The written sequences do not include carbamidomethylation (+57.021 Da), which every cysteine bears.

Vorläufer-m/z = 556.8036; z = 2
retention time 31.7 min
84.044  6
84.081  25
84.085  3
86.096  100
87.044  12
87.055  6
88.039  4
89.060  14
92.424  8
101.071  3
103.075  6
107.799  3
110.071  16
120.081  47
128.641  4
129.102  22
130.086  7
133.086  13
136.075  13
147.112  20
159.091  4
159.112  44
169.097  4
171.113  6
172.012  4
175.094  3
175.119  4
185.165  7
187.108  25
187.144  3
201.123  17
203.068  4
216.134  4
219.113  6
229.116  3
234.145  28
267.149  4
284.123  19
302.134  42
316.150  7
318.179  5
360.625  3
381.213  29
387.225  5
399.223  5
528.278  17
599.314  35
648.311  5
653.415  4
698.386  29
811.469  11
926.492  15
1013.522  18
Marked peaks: y1 (147.112) | y2 (234.145) | y3 (381.213) | y4 (528.278) | y5 (599.314) | y6 (698.386) | y7 (811.469) | y8 (926.492) | y9 (1013.522) | b2 (187.108) | b3 (302.134) | y1-H2O (129.102) | y1-NH3 (130.086) | y2-H2O (216.134) | b2-H2O (169.097) | b3-H2O (284.123) | a2 (159.112) | internal VA (171.113) | internal DL-CO (201.123) | internal SD (203.068) | internal AF (219.113) | internal DL (229.116) | internal SDL (316.150) | internal VAF (318.179) | internal DLVA (399.223) | Imm-K-NH3 (84.081) | Imm-L/I (86.096) | Imm-D (88.039) | Imm-F (120.081)
Best hit: VSDLVAFFSK (99%)
Modifications: none
Chemical formula: C53H81N11O15
Precursor mass error: +1.2 ppm
Bond coverage: 9 of 9
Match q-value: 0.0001
Precursor neutral mass: 1111.593 Da

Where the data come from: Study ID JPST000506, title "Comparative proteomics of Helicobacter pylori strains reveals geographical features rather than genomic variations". Conditions of this sample: organism: Helicobacter pylori. Proteolysis: trypsin.